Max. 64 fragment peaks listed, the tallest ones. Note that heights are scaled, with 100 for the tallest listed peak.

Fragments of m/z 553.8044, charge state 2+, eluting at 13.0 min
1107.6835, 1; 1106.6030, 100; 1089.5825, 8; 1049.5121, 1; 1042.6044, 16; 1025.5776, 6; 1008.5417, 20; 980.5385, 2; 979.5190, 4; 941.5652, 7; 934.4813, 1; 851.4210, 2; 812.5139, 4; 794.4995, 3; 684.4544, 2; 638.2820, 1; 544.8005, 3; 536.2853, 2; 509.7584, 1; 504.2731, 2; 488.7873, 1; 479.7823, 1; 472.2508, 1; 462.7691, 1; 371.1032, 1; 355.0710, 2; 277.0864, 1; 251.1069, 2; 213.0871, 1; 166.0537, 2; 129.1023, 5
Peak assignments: y1 +M[Oxidation] (166.0537); y5 (638.2820); b6 (684.4544); b7 +Q (812.5139); b8 +E (941.5652); y2-H2O (277.0864); b7-H2O (794.4995); b8-NH3 2+ (462.7691); p-H2O 2+ (544.8005); p (1106.6030)
Peptide matches:
#1 RKALSKQEM[Oxidation], 90%
Chemical formula: C45H83N15O15S
Mass error: +2.6 ppm
Intensity explained: 60%
Bond coverage: 4 of 8

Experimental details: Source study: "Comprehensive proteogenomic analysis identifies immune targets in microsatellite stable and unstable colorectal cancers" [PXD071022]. This one is from Homo sapiens. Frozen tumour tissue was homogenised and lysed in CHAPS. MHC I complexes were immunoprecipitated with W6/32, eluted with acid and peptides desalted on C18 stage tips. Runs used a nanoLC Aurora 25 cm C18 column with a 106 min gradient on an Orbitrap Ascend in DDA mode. Conditions of this sample: material: primary tumor tissue (colon); clinical group: colorectal adenocarcinoma; extract: HLA class I peptides (W6/32 immunoprecipitation). The peptides were not produced by a protease digestion step. Run on Orbitrap Ascend.